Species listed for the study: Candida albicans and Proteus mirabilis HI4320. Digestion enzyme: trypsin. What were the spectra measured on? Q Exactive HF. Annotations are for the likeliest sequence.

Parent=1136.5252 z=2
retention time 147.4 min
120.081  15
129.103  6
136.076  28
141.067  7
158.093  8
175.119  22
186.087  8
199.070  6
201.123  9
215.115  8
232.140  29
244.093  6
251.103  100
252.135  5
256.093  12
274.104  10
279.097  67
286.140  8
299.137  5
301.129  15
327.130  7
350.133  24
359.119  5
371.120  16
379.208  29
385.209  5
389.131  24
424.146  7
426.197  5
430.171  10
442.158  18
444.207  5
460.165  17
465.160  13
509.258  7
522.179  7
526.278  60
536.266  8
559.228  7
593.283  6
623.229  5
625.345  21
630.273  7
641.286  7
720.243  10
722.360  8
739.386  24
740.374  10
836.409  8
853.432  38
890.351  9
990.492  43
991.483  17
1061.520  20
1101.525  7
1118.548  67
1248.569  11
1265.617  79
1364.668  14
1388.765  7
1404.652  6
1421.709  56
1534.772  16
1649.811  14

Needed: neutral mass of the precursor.
2271.036 Da, i.e. (m/z − 1.00728) × 2.

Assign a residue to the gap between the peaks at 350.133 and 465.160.
The separation is 115.027, consistent with aspartate (D) at residue mass 115.027.

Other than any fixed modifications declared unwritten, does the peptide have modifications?
No reportable modification.

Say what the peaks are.
120.081	immonium F
136.076	immonium Y
158.093	y1-NH3
175.119	y1
215.115	y2-NH3
232.140	y2
244.093	int ADG
251.103	a2
256.093	int DGT-H2O
274.104	int DGT
279.097	b2
286.140	int DLG
350.133	b3
379.208	y3
385.209	int DLGV
389.131	int DGTD
465.160	b4
509.258	y4-NH3
522.179	b5
526.278	y4
623.229	b6
625.345	y5
720.243	b7-H2O
722.360	y6-NH3
739.386	y6
836.409	y7-NH3
853.432	y7
890.351	b9-H2O
990.492	y8
1061.520	y9
1101.525	y10-NH3
1118.548	y10
1265.617	y11
1364.668	y12
1421.709	y13
1534.772	y14
1649.811	y15

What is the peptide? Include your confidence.
DYADGTDLGVFGAHNNVFFGR
Match confidence: near certain
Also possible: none close

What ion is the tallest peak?
That peak, m/z 251.103, is a2: the first 2 residues (DY), charge 1+, minus CO.

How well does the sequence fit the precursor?
m/z (calc) = 1136.5245; error = +0.6 ppm.

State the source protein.
NADH-quinone oxidoreductase (nuoG, B4EZC5, Proteus mirabilis), residues 166 to 186.

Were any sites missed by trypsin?
None.